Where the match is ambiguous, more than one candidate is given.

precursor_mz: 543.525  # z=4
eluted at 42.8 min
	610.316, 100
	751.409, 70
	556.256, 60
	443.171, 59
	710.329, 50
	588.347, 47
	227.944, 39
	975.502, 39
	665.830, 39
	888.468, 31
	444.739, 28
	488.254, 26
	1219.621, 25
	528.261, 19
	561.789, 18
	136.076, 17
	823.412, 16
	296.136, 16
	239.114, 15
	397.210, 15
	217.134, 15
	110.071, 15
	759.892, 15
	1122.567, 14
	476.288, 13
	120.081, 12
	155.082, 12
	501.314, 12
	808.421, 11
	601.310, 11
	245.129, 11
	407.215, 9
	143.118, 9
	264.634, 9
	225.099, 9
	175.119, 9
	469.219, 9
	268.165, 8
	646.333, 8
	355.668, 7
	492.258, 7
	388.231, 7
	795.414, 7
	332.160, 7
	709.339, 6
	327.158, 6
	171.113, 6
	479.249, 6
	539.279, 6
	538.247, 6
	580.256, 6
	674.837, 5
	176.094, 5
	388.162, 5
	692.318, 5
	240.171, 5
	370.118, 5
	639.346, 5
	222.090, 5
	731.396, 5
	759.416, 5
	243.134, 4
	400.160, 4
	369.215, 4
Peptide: THGM[Oxidation]LPGLEPFSHYSLNVR
Confidence: very high
Modified residues: oxidation on M4
Theoretical neutral mass: 2170.0630 Da
Explained intensity: 90%
Bonds covered: 16 of 18
Precursor neutral mass: 2170.071 Da
Marked peaks: 110.071 is imm H, 120.081 is imm F, 136.076 is imm Y, 143.118 is GL-28 internal, 155.082 is PG internal, 171.113 is GL internal, 175.119 is y1, 217.134 is PF-28 internal, 222.090 is b4^2+, 225.099 is SH internal, 239.114 is b2, 243.134 is LE internal, 245.129 is PF internal, 268.165 is LPG internal, 296.136 is b3, 327.158 is b6^2+, 332.160 is PFS internal, 355.668 is b7^2+, 388.162 is SHY internal, 388.231 is y3, 397.210 is PGLE internal, 407.215 is y10^3+, 443.171 is b4, 444.739 is y7^2+, 469.219 is PFSH internal, 479.249 is y8-18^2+, 488.254 is y8^2+, 492.258 is b5-64, 501.314 is y4, 528.261 is a5, 538.247 is b5-18, 539.279 is y14^3+, 556.256 is b5, 561.789 is y9^2+, 588.347 is y5, 601.310 is y10-18^2+, 610.316 is y10^2+, 646.333 is b7-64, 665.830 is y11-18^2+, 674.837 is y11^2+, 692.318 is b7-18, 710.329 is b7, 751.409 is y6, 759.416 is b8-64, 759.892 is y13^2+, 795.414 is a8, 808.421 is y14^2+, 823.412 is b8, 888.468 is y7, 975.502 is y8, 1122.567 is y9, 1219.621 is y10

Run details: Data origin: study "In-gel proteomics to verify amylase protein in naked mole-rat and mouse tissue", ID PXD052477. The study covers Mus musculus and Heterocephalus glaber. Sample conditions: extract: in-gel tryptic digest. Digest: trypsin. MS instrument: Orbitrap Exploris 480 | fragmentation: HCD.